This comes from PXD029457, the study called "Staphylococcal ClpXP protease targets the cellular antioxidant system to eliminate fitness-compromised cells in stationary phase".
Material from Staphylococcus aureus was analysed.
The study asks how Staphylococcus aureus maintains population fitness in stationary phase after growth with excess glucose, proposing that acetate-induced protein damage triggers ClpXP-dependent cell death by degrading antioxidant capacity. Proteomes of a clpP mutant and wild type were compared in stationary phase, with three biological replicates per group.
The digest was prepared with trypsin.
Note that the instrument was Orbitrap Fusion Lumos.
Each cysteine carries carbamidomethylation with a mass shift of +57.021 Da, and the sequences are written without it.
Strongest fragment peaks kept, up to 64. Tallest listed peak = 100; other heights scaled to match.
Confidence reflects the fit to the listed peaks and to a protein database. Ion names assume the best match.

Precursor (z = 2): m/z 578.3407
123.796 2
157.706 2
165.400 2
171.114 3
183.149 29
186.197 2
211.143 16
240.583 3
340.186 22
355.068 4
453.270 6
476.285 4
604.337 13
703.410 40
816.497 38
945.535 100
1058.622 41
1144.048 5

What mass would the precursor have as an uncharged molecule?
Using (m/z − 1.00728) × 2, the mass is 1154.667 Da.

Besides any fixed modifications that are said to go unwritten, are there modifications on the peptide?
Negative.

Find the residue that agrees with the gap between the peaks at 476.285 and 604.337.
Measured gap 128.052 versus residue mass 128.059: a match to glutamine (Q).

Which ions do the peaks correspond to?
mz,ion
183.149,a2
211.143,b2
340.186,b3
453.270,b4
476.285,y4
604.337,y5
703.410,y6
816.497,y7
945.535,y8
1058.622,y9

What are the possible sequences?
1. PLEIVQTISR, probability 99%

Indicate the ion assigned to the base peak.
The signal at m/z 945.535 is annotated y8: the last 8 residues (EIVQTISR), charge 1+.